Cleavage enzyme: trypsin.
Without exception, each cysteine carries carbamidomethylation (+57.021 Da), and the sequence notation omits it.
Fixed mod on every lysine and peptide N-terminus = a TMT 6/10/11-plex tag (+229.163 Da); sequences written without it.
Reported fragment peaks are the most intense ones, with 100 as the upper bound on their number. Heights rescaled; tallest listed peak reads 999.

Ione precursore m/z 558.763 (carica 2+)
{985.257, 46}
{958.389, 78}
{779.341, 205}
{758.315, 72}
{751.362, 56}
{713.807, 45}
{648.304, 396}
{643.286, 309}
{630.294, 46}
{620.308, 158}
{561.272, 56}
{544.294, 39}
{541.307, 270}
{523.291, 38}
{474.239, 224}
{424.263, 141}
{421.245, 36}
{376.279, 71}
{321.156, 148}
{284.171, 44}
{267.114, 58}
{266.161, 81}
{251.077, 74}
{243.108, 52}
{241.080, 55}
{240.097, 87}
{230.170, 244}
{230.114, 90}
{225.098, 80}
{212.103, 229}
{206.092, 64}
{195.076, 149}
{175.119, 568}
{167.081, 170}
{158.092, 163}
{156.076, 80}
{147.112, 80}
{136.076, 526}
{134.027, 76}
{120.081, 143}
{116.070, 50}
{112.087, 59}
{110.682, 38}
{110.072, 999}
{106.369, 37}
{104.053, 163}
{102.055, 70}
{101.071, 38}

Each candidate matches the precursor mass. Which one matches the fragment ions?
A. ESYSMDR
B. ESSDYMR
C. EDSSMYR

C. Count of matched b and y ions: 2 for A, 3 for B and 7 for C.

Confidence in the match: 99%
Assigned peaks: 175.119 [y1], 136.076 [imm(Y)], 648.304 [b4], 643.286 [y5], 230.170 [cleaved tag], 474.239 [b2], 779.341 [b5], 104.053 [imm(M)], 158.092 [y1-NH3], 620.308 [a4], 321.156 [y2-NH3], 758.315 [y6], 102.055 [imm(E)], 112.087 [imm(R-NH3)], 561.272 [b3], 630.294 [b4-H2O]